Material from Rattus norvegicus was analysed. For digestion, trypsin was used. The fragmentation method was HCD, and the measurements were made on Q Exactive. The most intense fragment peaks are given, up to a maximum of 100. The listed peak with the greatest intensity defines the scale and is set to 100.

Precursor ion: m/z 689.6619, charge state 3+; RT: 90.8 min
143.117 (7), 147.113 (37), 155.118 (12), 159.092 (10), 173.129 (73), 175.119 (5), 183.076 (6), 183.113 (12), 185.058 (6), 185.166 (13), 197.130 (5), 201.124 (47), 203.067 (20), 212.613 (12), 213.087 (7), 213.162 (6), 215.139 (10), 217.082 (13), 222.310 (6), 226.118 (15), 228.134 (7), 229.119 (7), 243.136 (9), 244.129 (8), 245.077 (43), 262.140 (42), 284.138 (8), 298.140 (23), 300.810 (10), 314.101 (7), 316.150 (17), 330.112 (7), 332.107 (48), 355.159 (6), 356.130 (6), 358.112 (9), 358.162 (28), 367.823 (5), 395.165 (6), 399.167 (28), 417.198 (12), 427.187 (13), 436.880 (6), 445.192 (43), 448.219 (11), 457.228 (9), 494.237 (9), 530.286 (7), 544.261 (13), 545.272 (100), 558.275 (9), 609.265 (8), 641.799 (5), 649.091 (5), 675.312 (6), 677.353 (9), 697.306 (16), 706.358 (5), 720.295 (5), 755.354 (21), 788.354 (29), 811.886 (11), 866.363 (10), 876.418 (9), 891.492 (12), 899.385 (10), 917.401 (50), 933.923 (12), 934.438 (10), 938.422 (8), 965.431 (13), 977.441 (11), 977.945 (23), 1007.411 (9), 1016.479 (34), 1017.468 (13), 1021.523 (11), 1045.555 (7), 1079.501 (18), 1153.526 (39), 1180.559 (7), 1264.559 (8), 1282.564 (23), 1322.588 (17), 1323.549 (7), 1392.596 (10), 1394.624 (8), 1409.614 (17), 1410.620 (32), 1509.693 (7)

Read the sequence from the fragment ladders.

From precursor m/z 689.6619 and charge 3+, the neutral mass comes to 2065.964 Da.

y series, read from the C-terminus, starting from water plus a proton (19.018):
y1 147.113: +128.095 = K
y2 262.140: +115.027 = D
y3 448.219: +186.079 = W
y4 545.272: +97.053 = P
y(n) 788.354: +243.082 = tentatively D + Q, or E + N, or G + W, order unknown
y(n) 917.401: +129.047 = E
y(n) 1016.479: +99.078 = V
y(n) 1153.526: +137.047 = H
y(n) 1282.564: +129.038 = E
y(n) 1410.620: +128.056 = Q
y(n) 1509.693: +99.073 = V
From the last y ion to the whole peptide (MH+): 557.28 = a gap (residues unknown)

From the N-terminus, the b series, with one proton (1.007) as its origin:
b2 201.124: +200.117 = tentatively L/I + S, or T + V, order unknown
b3 316.150: +115.026 = D
b4 445.192: +129.042 = E
b5 558.275: +113.083 = L/I

From these steps alone: (200.117 Da)DELVQEHVE(243.082 Da)PWDK. L is written for L/I.

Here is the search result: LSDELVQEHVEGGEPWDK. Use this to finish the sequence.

- LS: calculated 200.116, observed 200.117
- GGE: calculated 243.086, observed 243.082
Its calculated mass is 2065.959 Da, and the precursor gives 2065.964.

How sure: 0.99
What each peak is: 147.113 y1; 159.092 imm W; 173.129 a2; 183.113 b2-H2O; 185.166 internal LV-CO; 201.124 b2; 203.067 internal SD; 213.162 internal LV; 215.139 internal EL-CO; 217.082 internal DE-CO; 228.134 internal VQ; 229.119 internal VE; 243.136 internal EL; 244.129 y2-H2O; 245.077 internal DE; 262.140 y2; 284.138 internal PW; 298.140 b3-H2O; 314.101 internal SDE-H2O; 316.150 b3; 332.107 internal SDE; 358.162 internal DEL; 395.165 internal QEH; 399.167 internal PWD; 417.198 a4; 427.187 b4-H2O; 445.192 b4; 448.219 y3; 457.228 internal DELV; 494.237 internal VQEH; 545.272 y4; 558.275 b5; 641.799 y11(2+); 697.306 y12-NH3(2+); 755.354 y13(2+); 788.354 y7; 811.886 y14(2+); 876.418 y15(2+); 899.385 y8-H2O; 917.401 y8; 933.923 y16(2+); 977.441 y17(2+); 977.945 y17(2+) isotope; 1016.479 y9; 1153.526 y10; 1264.559 y11-H2O; 1282.564 y11; 1392.596 y12-H2O; 1410.620 y12; 1509.693 y13